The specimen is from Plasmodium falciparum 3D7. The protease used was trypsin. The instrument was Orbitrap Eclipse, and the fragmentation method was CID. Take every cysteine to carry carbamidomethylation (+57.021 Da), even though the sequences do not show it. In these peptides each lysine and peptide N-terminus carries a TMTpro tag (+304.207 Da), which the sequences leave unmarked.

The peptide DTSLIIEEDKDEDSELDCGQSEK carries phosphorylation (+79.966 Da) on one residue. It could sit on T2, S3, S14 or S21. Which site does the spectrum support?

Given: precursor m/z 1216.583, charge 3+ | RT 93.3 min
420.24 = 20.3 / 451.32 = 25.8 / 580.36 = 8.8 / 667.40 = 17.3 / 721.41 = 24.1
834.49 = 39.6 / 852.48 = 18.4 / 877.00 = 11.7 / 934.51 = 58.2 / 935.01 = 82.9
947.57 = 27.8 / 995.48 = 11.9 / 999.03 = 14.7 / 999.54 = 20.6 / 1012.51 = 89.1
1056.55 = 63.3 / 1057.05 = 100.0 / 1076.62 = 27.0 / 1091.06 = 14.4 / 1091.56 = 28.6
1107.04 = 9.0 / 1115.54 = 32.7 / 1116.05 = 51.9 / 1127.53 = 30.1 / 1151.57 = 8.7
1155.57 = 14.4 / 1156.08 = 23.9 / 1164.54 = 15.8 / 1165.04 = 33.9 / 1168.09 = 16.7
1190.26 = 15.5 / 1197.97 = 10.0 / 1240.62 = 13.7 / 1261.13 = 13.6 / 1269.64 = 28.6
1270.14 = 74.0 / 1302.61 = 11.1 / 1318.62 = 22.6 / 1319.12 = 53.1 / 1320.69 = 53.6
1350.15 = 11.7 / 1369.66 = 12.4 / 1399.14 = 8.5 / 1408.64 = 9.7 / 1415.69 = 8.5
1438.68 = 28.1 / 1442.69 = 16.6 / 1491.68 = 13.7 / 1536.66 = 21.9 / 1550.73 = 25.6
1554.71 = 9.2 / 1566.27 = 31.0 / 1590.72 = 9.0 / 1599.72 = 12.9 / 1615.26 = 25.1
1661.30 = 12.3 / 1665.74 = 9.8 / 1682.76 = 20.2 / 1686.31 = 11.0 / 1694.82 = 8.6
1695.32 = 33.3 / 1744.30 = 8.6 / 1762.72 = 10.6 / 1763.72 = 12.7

The site is S14: DTSLIIEEDKDEDS[Phospho]ELDCGQSEK. y6 at 1012.51, y7 at 1127.53 and b17^2+ at 1318.62 can be matched with the modification on S14, but not with it on S21. S14, not S3, is consistent with b11^2+ at 934.51, b13^2+ at 1056.55 and b9 at 1320.69. The observation of b11^2+ at 934.51, b13^2+ at 1056.55 and b9 at 1320.69 is consistent with S14 and inconsistent with T2.

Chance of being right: 0.99
Assigned peaks: b1 420.24 | y1 451.32 | y2 580.36 | y3 667.40 | b4 721.41 | b5 834.49 | y5 852.48 | b10^2+ 877.00 | b11^2+ 934.51 | b11^2+ isotope 935.01 | b6 947.57 | y6-NH3 995.48 | b12^2+ 999.03 | b12^2+ isotope 999.54 | y6 1012.51 | b13^2+ 1056.55 | b13^2+ isotope 1057.05 | b7 1076.62 | b14-H3PO4^2+ 1091.06 | b14-H3PO4^2+ isotope 1091.56 | y14-H3PO4^2+ 1115.54 | y14-H3PO4^2+ isotope 1116.05 | y7 1127.53 | b15-H3PO4^2+ 1155.57 | b15-H3PO4^2+ isotope 1156.08 | y8 1240.62 | b17-H3PO4^2+ 1269.64 | b17-H3PO4^2+ isotope 1270.14 | b17^2+ 1318.62 | b17^2+ isotope 1319.12 | b9 1320.69 | y9 1369.66 | y10-H3PO4 1438.68 | y10 1536.66 | b22-NH3^2+ 1590.72 | y12-H3PO4 1682.76 | y12-H2O 1762.72 | y12-H2O isotope 1763.72